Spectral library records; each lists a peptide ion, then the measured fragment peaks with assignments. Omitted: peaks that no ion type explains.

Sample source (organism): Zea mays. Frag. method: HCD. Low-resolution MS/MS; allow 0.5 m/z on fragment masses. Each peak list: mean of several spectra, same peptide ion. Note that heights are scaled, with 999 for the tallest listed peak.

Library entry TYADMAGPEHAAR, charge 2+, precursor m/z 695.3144
158.2	82	y1-NH3
175.2	351	y1
228.1	75	y2-H2O
237.2	999	a2
246.2	155	y2
265.2	417	b2
317.3	129	y3
336.2	91	b3
369.3	76	y7++
436.3	69	y4-H2O
451.2	160	b4
454.4	260	y4
470.4	167	y9++
563.5	243	y11++
582.3	63	b5
680.4	378	y6
681.4	83	y6 iso1
686.5	945	parent-H2O++
737.5	967	y7
738.5	214	y7 iso1
808.5	713	y8
809.5	194	y8 iso1
939.6	440	y9
940.6	144	y9 iso1
1054.5	373	y10
1055.6	127	y10 iso1
1125.6	614	y11
1126.7	293	y11 iso1
1215.6	60	b12
Chance of being right: 99%